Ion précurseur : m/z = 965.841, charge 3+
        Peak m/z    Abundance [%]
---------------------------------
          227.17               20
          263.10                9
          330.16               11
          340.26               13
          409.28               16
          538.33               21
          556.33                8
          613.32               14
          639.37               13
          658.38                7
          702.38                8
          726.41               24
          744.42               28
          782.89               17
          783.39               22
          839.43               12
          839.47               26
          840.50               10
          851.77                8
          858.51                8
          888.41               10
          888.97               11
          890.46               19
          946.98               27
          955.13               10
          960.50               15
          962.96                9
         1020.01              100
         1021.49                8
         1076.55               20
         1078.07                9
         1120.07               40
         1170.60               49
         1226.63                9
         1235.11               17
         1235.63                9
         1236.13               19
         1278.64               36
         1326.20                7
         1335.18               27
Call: LILSETSIFDVLPNFFYH(cam)SNQVVR (0.35); alternatively something else (0.65)
Peak identities: 702.38 (y6); 782.89 (y12(2+)); 839.43 (y13(2+)); 888.97 (y14(2+)); 1020.01 (y16(2+)); 1076.55 (y17(2+)); 1120.07 (y18(2+)); 1170.60 (y19(2+)); 1235.11 (y20(2+)); 1278.64 (y21(2+)); 1335.18 (y22(2+)); 890.46 (y22(3+)); 227.17 (b2); 340.26 (b3); 556.33 (b5); 744.42 (b7); 409.28 (b4-H2O); 538.33 (b5-H2O); 639.37 (b6-H2O); 726.41 (b7-H2O); 263.10 (int. FD); 783.39 (y12(2+) M+1)

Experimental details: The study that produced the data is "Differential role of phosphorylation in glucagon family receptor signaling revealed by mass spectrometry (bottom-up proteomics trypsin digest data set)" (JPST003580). Species: Homo sapiens. Conditions of this sample: strain: FreeStyle 293-F; material: cells; treatment: biotinylated GCGR antagonist; dose: 1 µM; time: 10 min. Proteins were digested with trypsin.